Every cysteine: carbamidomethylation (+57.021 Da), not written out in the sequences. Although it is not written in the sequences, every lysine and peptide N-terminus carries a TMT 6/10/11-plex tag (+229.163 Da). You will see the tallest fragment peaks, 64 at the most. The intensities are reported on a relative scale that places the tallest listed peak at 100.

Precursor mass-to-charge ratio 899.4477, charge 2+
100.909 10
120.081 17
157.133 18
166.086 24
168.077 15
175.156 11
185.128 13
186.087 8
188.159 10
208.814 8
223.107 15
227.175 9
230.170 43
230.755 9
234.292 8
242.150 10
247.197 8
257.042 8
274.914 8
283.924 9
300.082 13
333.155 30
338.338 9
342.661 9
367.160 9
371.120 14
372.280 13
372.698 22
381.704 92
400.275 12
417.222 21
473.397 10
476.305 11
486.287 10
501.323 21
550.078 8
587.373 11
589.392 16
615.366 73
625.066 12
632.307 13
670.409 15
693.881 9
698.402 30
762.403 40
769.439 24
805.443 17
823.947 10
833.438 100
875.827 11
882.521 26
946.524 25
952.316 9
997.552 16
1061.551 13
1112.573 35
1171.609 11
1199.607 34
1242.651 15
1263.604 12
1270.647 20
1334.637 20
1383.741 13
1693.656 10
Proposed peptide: GLTNM[Oxidation]ALDDSALQGF (confidence 99%)
PTMs: oxidation on M5
Error: -0.5 ppm
Intensity explained: 56%
Cleavages seen: 11 of 14
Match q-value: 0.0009
Observed mass: 1796.881 Da
Specificity: one end was not made by the enzyme
Peak labels: 833.438: b6 | 615.366: b4 | 230.170: whole tag | 762.403: b5 | 1112.573: b9-CH4SO | 1199.607: b10-CH4SO | 333.155: y3-H2O | 698.402: b5-CH4SO | 882.521: b7-CH4SO | 946.524: b7 | 769.439: b6-CH4SO | 166.086: y1 | 501.323: b3 | 1270.647: b11-CH4SO | 1334.637: b11 | 120.081: imm(F) | 805.443: a6 | 997.552: b8-CH4SO | 223.107: y2 | 372.280: a2 | 1061.551: b8 | 1263.604: b10 | 400.275: b2 | 587.373: a4

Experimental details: Digest: trypsin. The data come from Orbitrap Fusion Lumos.